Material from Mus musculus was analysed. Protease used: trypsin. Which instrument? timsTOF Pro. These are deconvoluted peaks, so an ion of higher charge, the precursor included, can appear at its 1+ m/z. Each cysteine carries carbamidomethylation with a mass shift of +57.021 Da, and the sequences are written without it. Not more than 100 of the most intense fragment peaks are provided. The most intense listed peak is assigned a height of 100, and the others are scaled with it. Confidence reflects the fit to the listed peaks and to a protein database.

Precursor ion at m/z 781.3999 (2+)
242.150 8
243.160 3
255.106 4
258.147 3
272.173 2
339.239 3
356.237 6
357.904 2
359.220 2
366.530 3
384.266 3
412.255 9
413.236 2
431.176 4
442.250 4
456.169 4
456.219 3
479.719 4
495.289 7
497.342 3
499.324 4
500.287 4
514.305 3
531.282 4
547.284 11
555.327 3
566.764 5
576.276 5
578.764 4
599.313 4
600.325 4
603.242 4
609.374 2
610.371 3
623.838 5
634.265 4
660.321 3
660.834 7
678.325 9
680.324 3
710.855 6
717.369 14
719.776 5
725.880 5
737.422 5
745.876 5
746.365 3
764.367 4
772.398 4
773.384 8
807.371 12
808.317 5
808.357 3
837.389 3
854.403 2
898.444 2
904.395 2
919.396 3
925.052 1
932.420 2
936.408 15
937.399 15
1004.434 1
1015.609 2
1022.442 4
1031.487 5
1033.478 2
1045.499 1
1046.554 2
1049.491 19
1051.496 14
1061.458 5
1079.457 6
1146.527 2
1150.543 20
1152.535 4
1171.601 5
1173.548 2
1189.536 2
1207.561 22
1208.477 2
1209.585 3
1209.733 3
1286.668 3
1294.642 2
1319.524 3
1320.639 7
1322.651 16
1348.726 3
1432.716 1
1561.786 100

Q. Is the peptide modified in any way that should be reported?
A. None.

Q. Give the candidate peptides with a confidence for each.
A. AGLLGTLEEMRDEK
Confidence: confident

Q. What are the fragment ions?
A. b3 242.150, y2-H2O 258.147, b5 412.255, b6-H2O 495.289, y4 547.284, y9-H2O^2+ 566.764, y5-H2O 660.321, y11^2+ 660.834, y5 678.325, y12^2+ 717.369, b8-H2O 737.422, y13^2+ 745.876, parent-H2O^2+ 772.398, y6 807.371, y7 936.408, y8-H2O 1031.487, y8 1049.491, y9 1150.543, b11 1171.601, y10 1207.561, y11 1320.639, parent 1561.786